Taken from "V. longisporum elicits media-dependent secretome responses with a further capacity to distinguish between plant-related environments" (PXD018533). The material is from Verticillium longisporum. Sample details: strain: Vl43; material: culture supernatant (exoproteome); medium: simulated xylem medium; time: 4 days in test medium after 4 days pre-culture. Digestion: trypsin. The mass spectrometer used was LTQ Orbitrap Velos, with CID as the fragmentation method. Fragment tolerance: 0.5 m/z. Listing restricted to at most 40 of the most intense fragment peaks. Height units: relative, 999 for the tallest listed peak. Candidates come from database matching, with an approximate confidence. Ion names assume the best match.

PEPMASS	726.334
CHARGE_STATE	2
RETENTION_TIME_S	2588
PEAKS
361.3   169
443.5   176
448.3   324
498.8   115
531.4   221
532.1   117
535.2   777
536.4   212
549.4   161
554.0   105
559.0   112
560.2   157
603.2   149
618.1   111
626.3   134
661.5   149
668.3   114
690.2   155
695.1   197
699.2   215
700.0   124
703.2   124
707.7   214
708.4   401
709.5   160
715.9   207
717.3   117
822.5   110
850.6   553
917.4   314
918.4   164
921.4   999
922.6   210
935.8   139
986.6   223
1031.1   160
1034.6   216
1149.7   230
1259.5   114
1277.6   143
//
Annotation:
y3	448.3
y4	535.2
y7	850.6
y8	921.4
y9	1034.6
y10	1149.7
b5	531.4
b9	917.4
b12	1277.6
b10-H2O	986.6
b12-H2O	1259.5
y4 M+1	536.4
b9 M+1	918.4
y8 M+1	922.6
Peptide: GC(+71.04)ADLADSLSC(+57.02)LR
Estimated confidence: 0.70
Alternative assignments: none found